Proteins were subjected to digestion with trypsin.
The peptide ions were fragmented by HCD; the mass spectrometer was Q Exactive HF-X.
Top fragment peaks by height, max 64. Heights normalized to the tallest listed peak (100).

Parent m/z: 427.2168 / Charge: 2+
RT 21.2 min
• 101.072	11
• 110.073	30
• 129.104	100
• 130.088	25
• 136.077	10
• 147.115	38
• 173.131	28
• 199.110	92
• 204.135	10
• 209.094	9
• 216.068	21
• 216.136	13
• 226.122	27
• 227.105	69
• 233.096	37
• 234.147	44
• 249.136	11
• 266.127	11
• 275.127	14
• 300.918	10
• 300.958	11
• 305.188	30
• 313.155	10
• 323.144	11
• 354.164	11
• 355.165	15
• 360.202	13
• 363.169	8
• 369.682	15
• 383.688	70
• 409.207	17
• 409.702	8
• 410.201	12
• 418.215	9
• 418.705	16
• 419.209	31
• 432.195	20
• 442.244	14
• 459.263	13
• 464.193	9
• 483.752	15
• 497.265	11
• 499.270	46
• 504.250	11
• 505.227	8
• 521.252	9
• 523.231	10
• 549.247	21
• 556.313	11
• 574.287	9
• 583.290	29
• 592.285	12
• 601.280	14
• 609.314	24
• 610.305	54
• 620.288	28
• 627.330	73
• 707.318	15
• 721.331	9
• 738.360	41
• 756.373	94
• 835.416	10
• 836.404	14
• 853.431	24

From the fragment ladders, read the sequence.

The neutral mass of the precursor (m/z 427.2168, 2+) is 852.419 Da.

In the y series, reading runs from the C-terminus and begins at water plus a proton (19.018):
y1 147.115: +128.097 = K
y2 234.147: +87.032 = S
y3 305.188: +71.041 = A
y4 442.244: +137.056 = H
y5 499.270: +57.026 = G
y6 627.330: +128.060 = Q
y7 756.373: +129.043 = E
Last y ion to MH+: 97.05 = P

Series: b; read from: N-terminus; start: a proton (1.007):
b2 227.105: +226.098 = a gap, perhaps E + P
b3 355.165: +128.060 = Q
b5 549.247: +194.082 = a gap, perhaps G + H
b6 620.288: +71.041 = A
b7 707.318: +87.030 = S
Step from the last b ion to MH+ less water: 128.10 = K

PEQGHASK is the matched peptide, and its calculated mass is 852.409 Da.

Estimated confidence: 0.99
What each peak is: y1-H2O+ (129.10), y7+ (756.37), a2+ (199.11), y6+ (627.33), b2+ (227.11), y6-NH3+ (610.31), y5+ (499.27), y2+ (234.15), y7-H2O+ (738.36), y1+ (147.12), y3+ (305.19), imm H (110.07), b6+ (620.29), y1-NH3+ (130.09), precursor+ (853.43), y6-H2O+ (609.31), b5+ (549.25), precursor-NH3++ (418.71), b3+ (355.17), y7-H2O++ (369.68), b7+ (707.32), b5++ (275.13), y4+ (442.24), y2-H2O+ (216.14), imm Q (101.07), b7++ (354.16), int GHA (266.13), precursor-H2O++ (418.22), a5+ (521.25), b2-H2O+ (209.09)